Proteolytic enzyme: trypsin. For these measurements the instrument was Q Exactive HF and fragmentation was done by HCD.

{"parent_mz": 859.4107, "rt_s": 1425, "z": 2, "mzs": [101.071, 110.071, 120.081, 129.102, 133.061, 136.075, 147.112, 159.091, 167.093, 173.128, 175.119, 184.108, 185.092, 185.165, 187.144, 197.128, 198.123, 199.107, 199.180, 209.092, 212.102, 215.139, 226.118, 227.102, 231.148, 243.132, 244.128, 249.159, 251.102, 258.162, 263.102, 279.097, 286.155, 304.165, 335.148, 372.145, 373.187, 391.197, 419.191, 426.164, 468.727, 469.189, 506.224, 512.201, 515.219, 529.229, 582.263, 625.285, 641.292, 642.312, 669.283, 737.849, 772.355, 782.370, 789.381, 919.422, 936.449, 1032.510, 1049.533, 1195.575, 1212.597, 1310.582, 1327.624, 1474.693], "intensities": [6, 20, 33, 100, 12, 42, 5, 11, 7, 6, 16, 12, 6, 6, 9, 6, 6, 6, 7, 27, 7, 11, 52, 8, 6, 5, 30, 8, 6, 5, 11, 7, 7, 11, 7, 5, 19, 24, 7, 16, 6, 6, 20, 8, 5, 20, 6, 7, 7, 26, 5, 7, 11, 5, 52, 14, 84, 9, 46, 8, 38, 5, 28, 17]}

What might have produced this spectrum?
DKFDYLFFIH[Carbamidomethyl]C[Carbamidomethyl]R, probability 90%

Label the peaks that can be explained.
y6 (936.449) | b2-H2O (226.118) | y5 (789.381) | y7 (1049.533) | imm. Y (136.075) | y8 (1212.597) | imm. F (120.081) | b2 (244.128) | y9 (1327.624) | y4 (642.312) | b3 (391.197) | b4 (506.224) | y3 (529.229) | imm. H (110.071) | b3-H2O (373.187) | y10 (1474.693) | y1 (175.119) | int. FDY (426.164) | y6-NH3 (919.422) | int. FD (263.102) | b11++ (772.355) | y7-NH3 (1032.510) | y3-NH3 (512.201) | y8-NH3 (1195.575) | b2-NH3 (227.102) | y10++ (737.849) | y4-NH3 (625.285) | int. DY (279.097) | a5 (641.292) | y2 (335.148) | int. DY-CO (251.102) | y6++ (468.727) | b6 (782.370) | b5 (669.283)

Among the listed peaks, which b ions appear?
b2, b3, b4, b5, b6 and b11.